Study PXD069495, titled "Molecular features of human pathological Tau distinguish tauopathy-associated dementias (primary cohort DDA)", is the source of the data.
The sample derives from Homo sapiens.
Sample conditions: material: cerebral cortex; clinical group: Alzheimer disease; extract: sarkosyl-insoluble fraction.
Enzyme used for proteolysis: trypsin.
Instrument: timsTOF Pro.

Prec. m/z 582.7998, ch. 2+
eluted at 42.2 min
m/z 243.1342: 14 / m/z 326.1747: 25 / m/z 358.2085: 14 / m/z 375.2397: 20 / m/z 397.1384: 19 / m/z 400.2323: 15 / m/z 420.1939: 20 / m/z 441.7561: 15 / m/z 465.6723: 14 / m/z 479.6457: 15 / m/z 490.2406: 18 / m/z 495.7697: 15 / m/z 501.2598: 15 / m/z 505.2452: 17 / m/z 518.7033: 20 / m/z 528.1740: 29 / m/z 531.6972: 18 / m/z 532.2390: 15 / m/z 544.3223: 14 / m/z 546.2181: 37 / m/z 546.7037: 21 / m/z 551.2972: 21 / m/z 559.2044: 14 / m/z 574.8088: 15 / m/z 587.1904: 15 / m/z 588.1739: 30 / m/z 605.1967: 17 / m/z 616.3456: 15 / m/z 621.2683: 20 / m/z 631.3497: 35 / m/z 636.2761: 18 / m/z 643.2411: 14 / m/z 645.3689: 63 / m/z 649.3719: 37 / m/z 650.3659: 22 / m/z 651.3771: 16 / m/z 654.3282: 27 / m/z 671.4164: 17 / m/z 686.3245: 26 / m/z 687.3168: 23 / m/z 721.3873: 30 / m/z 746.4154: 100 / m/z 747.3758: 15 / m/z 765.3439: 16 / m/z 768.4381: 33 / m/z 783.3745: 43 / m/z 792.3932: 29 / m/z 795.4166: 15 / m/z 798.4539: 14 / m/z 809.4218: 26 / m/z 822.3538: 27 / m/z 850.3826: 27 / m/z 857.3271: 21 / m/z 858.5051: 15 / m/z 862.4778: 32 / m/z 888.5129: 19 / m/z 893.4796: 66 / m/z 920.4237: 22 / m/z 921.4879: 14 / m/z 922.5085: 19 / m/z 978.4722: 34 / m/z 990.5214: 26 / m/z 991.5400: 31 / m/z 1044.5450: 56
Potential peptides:
  C(+71.04)PFTGNVSIR - 99%
Elemental formula: C50H81N15O15S | Monoisotopic mass: 1163.5757 Da | Mass error: +8.0 ppm | Explained intensity: 19% | Cleavages seen: 5 of 9 | Species: Homo sapiens | Precursor neutral mass: 1163.585 Da | Residues whose order the peaks leave open: G5-V7, S8-R10
Explained peaks:
mz,ion
375.24,y_3
645.37,y_6
746.42,y_7
893.48,y_8
990.52,y_9
495.77,y_9^2
358.21,y_3-NH3